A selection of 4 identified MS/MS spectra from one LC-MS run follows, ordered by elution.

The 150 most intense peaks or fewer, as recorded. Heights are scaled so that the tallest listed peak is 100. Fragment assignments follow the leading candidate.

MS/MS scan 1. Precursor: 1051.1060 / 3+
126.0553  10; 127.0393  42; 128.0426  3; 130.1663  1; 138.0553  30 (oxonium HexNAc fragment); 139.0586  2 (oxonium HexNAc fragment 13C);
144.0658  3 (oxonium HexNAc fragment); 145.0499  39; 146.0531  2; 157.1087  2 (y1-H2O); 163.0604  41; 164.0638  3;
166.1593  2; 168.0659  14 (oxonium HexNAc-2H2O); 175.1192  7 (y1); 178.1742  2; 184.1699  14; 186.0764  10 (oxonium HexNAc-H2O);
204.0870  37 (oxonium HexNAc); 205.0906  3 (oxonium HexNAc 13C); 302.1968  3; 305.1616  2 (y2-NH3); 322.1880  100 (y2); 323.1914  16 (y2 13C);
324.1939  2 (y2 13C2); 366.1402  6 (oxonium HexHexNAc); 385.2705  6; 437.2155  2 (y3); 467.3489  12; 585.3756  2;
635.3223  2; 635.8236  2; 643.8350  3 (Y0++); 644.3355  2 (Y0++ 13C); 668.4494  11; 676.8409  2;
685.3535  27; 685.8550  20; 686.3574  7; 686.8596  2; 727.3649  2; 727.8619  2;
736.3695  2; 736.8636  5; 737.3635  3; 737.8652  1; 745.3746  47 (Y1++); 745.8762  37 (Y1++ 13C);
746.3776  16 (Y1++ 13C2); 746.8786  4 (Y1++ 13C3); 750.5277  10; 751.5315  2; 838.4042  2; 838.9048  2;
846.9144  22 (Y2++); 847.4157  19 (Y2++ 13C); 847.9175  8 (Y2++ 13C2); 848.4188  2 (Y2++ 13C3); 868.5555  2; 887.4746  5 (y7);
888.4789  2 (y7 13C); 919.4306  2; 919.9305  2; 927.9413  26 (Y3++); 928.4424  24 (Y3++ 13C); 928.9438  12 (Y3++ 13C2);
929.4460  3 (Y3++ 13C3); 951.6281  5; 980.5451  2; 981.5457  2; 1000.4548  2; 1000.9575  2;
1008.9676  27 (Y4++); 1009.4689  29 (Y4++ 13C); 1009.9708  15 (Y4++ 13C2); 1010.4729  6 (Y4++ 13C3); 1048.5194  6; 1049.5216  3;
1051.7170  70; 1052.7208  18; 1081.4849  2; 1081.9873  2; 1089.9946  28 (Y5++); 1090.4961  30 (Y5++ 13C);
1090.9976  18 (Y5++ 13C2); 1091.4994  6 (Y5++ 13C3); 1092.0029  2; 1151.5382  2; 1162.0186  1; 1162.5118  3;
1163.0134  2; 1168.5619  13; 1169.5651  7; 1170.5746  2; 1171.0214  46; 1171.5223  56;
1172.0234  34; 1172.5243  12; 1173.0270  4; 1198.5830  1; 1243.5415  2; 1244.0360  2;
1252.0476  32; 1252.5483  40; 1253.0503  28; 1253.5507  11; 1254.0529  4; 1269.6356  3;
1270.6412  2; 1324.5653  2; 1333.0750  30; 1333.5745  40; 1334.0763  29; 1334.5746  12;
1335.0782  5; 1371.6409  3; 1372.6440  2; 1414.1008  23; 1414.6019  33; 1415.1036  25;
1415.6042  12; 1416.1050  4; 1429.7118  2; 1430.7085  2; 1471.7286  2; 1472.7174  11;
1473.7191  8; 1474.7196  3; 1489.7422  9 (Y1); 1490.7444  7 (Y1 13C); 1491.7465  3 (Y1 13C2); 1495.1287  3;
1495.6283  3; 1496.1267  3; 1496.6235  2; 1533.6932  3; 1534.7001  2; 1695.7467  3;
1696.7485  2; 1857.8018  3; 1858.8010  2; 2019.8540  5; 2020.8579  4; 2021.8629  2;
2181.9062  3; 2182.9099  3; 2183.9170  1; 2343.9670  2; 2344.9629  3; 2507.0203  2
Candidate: RN[+1864.6342]ESHLIDFR
Probability correct: 90%
Chemical formula: C125H203N21O72 | Precursor mass error: +2.9 ppm | Backbone bonds with an ion: 4 of 9 | Stretches of unproven order: R1-E3, S4-I7

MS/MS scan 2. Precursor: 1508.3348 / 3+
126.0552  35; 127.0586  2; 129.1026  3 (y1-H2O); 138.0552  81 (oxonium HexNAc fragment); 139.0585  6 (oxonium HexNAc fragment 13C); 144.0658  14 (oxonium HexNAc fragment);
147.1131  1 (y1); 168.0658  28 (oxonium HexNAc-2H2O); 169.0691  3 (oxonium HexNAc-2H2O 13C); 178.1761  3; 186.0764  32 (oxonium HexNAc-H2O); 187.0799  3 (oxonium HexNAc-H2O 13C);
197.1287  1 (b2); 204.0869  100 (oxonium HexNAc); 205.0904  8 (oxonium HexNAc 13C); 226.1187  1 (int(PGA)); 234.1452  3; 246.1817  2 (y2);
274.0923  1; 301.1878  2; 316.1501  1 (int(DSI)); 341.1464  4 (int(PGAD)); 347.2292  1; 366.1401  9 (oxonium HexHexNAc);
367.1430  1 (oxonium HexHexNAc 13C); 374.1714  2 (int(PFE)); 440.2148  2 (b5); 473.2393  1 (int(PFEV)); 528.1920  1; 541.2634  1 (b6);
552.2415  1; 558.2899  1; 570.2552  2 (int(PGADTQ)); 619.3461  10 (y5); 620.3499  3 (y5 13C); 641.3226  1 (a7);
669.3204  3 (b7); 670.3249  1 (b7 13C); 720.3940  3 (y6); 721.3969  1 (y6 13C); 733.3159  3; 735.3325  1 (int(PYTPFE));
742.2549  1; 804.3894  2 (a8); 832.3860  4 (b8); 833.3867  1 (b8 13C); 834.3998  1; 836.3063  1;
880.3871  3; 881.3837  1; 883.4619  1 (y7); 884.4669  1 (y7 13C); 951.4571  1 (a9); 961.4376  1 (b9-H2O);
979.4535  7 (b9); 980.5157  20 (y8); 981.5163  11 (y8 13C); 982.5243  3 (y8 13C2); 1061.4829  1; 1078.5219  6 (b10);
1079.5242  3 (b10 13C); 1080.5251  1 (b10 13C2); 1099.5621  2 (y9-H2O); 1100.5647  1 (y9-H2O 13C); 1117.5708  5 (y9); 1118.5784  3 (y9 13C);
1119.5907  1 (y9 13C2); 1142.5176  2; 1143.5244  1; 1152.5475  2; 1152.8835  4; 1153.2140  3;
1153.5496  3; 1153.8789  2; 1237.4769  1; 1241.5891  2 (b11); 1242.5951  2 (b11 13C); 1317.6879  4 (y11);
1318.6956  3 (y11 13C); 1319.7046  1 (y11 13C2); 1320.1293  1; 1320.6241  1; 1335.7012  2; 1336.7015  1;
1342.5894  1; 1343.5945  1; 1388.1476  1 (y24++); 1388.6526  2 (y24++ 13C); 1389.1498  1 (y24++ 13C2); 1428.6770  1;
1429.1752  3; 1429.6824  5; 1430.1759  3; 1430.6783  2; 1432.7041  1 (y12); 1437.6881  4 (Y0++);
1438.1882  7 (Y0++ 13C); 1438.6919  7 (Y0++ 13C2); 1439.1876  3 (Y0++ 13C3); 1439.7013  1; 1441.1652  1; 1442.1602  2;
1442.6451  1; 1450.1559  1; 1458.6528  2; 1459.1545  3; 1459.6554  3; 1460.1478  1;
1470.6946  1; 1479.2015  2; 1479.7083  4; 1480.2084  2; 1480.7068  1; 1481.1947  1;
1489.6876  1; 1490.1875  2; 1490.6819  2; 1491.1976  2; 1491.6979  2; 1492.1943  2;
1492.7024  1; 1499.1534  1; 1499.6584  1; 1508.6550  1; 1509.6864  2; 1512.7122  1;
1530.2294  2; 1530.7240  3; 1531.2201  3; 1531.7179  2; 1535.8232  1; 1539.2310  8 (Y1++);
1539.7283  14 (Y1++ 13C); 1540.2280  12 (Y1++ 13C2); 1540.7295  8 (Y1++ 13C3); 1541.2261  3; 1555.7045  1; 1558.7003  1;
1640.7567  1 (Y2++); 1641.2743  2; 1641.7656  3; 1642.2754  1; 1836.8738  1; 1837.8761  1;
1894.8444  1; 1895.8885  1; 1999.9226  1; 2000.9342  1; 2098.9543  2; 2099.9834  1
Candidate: VPGADTQYFVYSNDSIHPYTPFEVK, glycosylated (about 1648 Da of glycan, composition uncertain), taking the precursor as the M+1 isotope peak
Probability correct: 90%

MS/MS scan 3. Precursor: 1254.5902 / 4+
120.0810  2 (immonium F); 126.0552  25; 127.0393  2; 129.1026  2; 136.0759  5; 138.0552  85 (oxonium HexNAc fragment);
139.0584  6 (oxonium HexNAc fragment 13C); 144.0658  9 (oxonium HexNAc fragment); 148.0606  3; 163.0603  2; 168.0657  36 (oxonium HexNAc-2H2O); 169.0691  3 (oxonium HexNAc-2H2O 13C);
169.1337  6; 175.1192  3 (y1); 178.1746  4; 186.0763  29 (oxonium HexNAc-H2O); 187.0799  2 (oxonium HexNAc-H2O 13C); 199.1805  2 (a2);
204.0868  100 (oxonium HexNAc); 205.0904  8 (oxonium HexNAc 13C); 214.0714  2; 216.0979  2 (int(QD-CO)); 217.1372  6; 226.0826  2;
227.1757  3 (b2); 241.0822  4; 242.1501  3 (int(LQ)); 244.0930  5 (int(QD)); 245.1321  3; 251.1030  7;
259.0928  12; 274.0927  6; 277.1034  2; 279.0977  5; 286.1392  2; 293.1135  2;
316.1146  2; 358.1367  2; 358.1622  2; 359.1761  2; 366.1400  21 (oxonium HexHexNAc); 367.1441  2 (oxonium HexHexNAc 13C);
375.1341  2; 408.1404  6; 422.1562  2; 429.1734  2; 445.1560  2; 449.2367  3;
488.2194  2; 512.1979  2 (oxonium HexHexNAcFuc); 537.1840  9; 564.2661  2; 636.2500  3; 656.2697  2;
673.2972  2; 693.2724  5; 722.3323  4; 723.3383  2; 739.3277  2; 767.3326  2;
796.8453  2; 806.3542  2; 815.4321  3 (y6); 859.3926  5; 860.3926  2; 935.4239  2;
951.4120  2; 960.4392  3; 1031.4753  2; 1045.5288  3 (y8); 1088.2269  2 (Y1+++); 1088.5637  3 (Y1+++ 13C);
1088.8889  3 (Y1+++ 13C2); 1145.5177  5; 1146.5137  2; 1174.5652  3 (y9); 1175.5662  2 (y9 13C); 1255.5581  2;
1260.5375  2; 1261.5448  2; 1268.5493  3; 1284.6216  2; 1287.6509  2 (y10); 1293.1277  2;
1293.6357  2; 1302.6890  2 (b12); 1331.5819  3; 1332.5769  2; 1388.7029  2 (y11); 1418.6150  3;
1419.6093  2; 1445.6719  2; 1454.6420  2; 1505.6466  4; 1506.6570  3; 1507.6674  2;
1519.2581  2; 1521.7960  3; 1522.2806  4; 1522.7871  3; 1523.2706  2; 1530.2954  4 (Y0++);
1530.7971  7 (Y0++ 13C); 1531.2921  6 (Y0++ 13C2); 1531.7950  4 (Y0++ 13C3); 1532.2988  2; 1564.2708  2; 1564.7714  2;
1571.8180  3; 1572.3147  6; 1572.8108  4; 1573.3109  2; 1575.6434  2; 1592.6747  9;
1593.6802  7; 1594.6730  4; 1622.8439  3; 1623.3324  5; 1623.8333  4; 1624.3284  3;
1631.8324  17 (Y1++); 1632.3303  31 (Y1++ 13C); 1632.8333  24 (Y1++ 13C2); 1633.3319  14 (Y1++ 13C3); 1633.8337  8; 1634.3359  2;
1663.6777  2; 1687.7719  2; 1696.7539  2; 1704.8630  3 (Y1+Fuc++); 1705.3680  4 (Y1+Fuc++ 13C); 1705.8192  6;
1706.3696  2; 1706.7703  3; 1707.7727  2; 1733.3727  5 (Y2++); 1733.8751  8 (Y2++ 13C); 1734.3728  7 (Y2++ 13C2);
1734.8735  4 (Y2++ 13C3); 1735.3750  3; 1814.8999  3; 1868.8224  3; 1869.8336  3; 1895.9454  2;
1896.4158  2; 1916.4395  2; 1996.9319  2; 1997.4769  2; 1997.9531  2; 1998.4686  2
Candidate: ILLQDLSSSAHHLANATLETEWFHGLR plus an N-glycan near 1956 Da; its composition is open
Probability correct: 90%

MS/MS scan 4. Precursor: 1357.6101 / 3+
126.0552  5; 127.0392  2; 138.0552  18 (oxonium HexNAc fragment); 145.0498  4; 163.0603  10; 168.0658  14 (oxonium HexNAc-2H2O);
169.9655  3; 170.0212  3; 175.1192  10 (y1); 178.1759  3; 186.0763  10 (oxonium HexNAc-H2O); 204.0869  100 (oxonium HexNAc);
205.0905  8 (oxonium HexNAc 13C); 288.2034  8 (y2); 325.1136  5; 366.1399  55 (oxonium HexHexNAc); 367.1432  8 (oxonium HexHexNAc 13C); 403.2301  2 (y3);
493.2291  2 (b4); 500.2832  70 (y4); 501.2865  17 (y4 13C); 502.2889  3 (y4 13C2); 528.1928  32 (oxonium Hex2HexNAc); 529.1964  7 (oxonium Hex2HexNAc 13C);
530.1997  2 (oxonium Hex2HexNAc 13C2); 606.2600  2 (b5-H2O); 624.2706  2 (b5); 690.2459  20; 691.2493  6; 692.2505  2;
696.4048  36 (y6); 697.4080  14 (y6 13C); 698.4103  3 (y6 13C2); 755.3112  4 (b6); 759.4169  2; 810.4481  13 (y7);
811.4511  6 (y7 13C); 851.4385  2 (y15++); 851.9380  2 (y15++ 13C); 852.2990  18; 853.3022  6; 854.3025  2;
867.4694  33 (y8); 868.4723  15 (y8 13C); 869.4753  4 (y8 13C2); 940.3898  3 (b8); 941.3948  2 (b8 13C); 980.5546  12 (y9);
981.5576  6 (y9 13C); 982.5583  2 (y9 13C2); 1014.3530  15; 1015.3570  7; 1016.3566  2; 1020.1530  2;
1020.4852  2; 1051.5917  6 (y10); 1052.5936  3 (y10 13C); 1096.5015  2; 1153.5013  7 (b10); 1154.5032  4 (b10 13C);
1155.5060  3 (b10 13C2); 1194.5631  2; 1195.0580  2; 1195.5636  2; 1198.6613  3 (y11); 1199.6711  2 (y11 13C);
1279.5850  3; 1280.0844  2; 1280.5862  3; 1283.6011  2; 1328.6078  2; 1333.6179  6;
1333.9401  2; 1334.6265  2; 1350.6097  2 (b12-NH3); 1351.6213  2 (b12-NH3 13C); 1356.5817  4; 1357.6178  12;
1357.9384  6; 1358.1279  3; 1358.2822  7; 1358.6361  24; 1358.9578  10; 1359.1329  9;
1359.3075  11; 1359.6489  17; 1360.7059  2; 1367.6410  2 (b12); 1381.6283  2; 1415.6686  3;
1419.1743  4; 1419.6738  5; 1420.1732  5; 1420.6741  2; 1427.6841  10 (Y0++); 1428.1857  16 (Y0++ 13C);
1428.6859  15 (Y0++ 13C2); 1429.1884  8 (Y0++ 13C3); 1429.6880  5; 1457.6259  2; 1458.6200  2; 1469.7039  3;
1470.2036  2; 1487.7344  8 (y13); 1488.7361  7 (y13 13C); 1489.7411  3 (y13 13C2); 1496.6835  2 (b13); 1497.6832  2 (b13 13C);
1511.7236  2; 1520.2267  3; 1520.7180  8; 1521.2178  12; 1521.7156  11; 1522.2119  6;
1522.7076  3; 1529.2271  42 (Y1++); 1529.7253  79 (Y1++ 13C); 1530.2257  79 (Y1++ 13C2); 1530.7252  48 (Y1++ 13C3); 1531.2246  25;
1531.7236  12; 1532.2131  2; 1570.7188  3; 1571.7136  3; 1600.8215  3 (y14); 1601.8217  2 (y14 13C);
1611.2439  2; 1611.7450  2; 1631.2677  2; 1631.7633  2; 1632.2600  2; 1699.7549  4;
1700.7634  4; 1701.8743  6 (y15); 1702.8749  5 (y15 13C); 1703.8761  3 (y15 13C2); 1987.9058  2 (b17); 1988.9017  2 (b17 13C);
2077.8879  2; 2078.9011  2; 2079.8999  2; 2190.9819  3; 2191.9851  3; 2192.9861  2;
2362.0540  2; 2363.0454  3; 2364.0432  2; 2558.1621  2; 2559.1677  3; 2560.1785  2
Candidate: DIYTMMGQNVTLEC[+57.0215]FALGNPVPDIR with an N-glycan of about 1216 Da, composition not settled
Probability correct: 90%

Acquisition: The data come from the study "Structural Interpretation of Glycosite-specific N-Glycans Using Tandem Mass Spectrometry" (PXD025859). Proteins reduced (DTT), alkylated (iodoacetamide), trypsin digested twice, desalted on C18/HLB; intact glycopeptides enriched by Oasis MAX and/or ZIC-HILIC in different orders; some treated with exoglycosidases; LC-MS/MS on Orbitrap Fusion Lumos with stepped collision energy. Experimental condition: organism: Mus musculus; material: brain; treatment: untreated; extract: MAX glycopeptide enrichment. For digestion, trypsin was used. These are HCD spectra acquired on Orbitrap Fusion Lumos.